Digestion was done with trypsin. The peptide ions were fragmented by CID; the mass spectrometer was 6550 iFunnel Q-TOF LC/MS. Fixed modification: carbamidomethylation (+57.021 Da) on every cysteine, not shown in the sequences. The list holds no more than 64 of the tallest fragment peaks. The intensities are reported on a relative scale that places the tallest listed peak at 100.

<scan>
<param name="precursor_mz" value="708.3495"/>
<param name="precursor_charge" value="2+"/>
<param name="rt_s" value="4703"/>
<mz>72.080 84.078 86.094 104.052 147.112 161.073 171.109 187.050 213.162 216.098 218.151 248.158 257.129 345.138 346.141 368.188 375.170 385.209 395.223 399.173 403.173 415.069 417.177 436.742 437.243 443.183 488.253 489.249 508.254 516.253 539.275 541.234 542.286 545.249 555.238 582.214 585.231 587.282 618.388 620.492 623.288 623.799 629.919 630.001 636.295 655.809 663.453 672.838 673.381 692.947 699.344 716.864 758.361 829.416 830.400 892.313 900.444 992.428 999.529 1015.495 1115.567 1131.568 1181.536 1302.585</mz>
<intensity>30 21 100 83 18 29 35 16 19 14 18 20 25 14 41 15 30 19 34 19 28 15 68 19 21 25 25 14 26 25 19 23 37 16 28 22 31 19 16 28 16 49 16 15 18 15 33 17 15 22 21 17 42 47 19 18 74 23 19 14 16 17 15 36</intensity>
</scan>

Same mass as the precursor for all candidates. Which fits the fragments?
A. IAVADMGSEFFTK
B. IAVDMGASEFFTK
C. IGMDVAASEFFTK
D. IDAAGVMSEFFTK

Answer C: IGMDVAASEFFTK. Ion types: b and y; matched: 5 for A, 7 for B, 12 for C and 5 for D.

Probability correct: 0.99
Ions assigned: [(147.112, "y(1)"), (248.158, "y(2)"), (395.223, "y(3)"), (542.286, "y(4)"), (758.361, "y(6)"), (829.416, "y(7)"), (900.444, "y(8)"), (999.529, "y(9)"), (623.288, "y(11)^2"), (1302.585, "y(12)"), (171.109, "b(2)"), (417.177, "b(4)"), (516.253, "b(5)"), (587.282, "b(6)"), (399.173, "b(4)-H2O"), (488.253, "a(5)"), (699.344, "p-H2O^2"), (346.141, "MDV internal"), (72.080, "immonium V"), (86.094, "immonium L/I"), (104.052, "immonium M")]